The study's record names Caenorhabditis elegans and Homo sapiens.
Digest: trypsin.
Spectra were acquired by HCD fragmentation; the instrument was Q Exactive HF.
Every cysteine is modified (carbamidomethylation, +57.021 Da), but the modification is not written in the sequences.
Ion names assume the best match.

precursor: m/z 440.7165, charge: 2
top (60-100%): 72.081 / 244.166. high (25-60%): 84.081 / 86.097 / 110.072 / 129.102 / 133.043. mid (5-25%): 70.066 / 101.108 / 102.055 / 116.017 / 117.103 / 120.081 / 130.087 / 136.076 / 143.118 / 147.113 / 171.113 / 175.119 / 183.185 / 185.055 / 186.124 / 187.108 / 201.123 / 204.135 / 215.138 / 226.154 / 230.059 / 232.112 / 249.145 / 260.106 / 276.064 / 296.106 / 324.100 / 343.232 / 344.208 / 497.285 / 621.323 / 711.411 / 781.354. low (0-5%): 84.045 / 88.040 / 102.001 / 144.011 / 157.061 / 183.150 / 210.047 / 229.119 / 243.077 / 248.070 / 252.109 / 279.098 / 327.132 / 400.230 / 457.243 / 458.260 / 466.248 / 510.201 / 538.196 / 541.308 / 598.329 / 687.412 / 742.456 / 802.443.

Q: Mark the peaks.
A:
* 147.113 = y1+
* 244.166 = y2+
* 343.232 = y3+
* 458.260 = y4+
* 621.323 = y5+
* 781.354 = y6+
* 260.106 = b2+
* 538.196 = b4+
* 129.102 = y1-H2O+
* 130.087 = y1-NH3+
* 226.154 = y2-H2O+
* 232.112 = a2+
* 510.201 = a4+
* 70.066 = immonium P
* 72.081 = immonium V
* 84.081 = immonium K-NH3
* 88.040 = immonium D
* 101.108 = immonium K
* 133.043 = immonium C(cam)
* 136.076 = immonium Y

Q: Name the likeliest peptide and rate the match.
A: VCYDVPK
Certainty: 0.99